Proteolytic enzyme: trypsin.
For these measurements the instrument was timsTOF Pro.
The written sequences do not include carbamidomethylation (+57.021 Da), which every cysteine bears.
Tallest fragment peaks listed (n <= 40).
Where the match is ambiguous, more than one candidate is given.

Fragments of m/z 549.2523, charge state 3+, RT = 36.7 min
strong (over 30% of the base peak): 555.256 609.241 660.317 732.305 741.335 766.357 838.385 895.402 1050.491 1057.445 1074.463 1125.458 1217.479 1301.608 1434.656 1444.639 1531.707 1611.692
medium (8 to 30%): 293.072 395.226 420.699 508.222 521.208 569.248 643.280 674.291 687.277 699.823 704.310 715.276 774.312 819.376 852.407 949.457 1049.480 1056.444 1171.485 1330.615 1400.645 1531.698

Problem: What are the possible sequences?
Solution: NPDNRPGGPWCFTK
Match confidence: 99%
Other candidates: -

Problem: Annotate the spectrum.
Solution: y3+ 395.23 | y4+ 555.26 | y11++ 660.32 | y5+ 741.34 | y13++ 766.36 | y6+ 838.39 | y7+ 895.40 | y9+ 1049.48 | b10-NH3+ 1074.46 | y11-H2O+ 1301.61 | y12+ 1434.66 | y13+ 1531.71

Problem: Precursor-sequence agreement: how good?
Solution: Since the calculated m/z is 549.2562, the error works out to -7.1 ppm.

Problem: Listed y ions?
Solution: y3, y4, y5, y6, y7, y9, y11, y12 and y13.

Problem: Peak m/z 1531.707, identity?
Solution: m/z 1531.707 is y13+: the last 13 residues (PDNRPGGPWCFTK), charge 1+.